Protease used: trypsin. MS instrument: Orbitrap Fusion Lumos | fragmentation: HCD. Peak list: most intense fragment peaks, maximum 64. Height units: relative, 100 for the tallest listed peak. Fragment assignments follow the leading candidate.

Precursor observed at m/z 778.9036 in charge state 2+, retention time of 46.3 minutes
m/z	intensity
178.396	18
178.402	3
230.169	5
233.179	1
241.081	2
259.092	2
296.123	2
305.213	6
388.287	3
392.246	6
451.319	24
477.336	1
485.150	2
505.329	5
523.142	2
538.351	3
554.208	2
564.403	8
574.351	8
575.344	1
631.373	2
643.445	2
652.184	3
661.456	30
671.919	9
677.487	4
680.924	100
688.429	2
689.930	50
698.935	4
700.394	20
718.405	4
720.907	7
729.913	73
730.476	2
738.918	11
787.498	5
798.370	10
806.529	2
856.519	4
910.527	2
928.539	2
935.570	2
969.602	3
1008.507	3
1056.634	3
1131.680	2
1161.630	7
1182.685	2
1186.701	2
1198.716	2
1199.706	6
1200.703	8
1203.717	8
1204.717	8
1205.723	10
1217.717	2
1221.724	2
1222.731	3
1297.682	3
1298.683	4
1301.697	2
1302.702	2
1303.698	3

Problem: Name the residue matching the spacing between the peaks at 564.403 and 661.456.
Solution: The gap amounts to 97.053; the matching residue is proline (P) at residue mass 97.053.

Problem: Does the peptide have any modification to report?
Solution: Yes, it carries a TMTpro tag on the N-terminus, phosphorylation on S3, phosphorylation on S5 and a TMTpro tag on K8.

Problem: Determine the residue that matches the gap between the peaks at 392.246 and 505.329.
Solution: The residue mass of leucine or isoleucine (L/I) is 113.084, which matches the gap of 113.083.

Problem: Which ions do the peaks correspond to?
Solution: 305.213: tag ion | 392.246: b1 | 451.319: y1 | 477.336: a2 | 505.329: b2 | 564.403: y2 | 574.351: b3-H3PO4 | 631.373: b4-H3PO4 | 643.445: y3-H2O | 661.456: y3 | 729.913: precursor-H3PO4^2 | 730.476: y4-H3PO4 | 787.498: y5-H3PO4 | 798.370: b5-H3PO4 | 1008.507: b7-H3PO4

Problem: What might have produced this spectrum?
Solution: (tmtpro)-SLS(ph)GS(ph)PLK(tmtpro) 99%

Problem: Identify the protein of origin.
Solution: Tyrosine-protein kinase BAZ1B (BAZ1B, Q9UIG0), residues 345 to 352.

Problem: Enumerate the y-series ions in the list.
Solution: y1, y2 and y3.

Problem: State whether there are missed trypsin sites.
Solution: No missed cleavages.